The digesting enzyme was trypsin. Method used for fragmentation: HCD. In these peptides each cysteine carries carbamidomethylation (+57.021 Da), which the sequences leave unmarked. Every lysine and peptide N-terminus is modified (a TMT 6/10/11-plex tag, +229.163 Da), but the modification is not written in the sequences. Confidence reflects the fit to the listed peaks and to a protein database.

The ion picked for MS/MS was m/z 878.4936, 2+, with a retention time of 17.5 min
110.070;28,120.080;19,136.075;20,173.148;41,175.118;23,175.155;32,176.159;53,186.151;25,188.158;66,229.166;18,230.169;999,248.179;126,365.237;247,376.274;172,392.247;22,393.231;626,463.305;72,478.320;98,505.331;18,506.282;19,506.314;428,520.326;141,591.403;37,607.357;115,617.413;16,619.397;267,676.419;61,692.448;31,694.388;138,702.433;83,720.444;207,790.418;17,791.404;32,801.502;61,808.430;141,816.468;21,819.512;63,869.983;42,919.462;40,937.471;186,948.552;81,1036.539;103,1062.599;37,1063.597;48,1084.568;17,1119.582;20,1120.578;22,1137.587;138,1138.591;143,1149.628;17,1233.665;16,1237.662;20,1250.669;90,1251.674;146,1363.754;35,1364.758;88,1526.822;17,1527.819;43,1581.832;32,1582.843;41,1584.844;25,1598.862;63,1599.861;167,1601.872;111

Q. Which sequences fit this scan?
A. YILTVENSSGSK [99%]

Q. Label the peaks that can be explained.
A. y1 376.274, y2 463.305, y3 520.326, y4 607.357, y5 694.388, y6 808.430, y7 937.471, y8 1036.539, y9 1137.587, y10 1250.669, y11 1363.754, b1 393.231, b2 506.314, b3 619.397, b4 720.444, b5 819.512, b6 948.552, b7 1062.599, b8 1149.628, y6-H2O 790.418, y6-NH3 791.404, y7-H2O 919.462, y9-H2O 1119.582, b4-H2O 702.433, b5-H2O 801.502, a1 365.237, a2 478.320, a3 591.403, a4 692.448, p-NH3 2+ 869.983, imm Y 136.075, intact tag 230.169, b7 isotope 1063.597, y9-H2O isotope 1120.578, y9 isotope 1138.591

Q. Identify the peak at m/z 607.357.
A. Assignment for m/z 607.357: y4, i.e. the last 4 residues (SGSK), charge 1+.

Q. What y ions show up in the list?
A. y1, y2, y3, y4, y5, y6, y7, y8, y9, y10 and y11.